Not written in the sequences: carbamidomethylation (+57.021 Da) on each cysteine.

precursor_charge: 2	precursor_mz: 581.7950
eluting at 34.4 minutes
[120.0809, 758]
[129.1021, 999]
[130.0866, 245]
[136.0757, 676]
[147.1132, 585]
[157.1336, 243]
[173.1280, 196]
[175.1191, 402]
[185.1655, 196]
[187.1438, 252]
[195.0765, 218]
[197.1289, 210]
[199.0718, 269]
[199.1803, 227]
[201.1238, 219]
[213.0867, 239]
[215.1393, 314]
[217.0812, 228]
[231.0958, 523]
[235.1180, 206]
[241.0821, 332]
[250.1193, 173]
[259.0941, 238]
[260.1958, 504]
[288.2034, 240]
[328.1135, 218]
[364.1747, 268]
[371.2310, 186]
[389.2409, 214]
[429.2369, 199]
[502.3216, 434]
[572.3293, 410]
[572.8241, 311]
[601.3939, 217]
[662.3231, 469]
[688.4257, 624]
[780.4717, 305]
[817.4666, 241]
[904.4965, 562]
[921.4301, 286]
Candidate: EESESVLELK
How sure: firm, 99%
Mods: none; Formula: C49H83N11O21; Calculated monoisotopic mass: 1161.5765 Da; Precursor mass error: -0.9 ppm; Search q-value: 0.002; Neutral mass: 1161.575 Da
Marked peaks:
147.1132 → y1+
260.1958 → y2+
389.2409 → y3+
502.3216 → y4+
601.3939 → y5+
688.4257 → y6+
817.4666 → y7+
904.4965 → y8+
259.0941 → b2+
129.1021 → y1-H2O+
130.0866 → y1-NH3+
371.2310 → y3-H2O+
241.0821 → b2-H2O+
328.1135 → b3-H2O+
231.0958 → a2+
429.2369 → internal ESVL

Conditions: Recorded for this sample: organism: Turritopsis sp; material: cyst; treatment: mechanical injury. Enzymatic digestion was performed using trypsin. Spectra were recorded on LTQ Orbitrap using HCD fragmentation.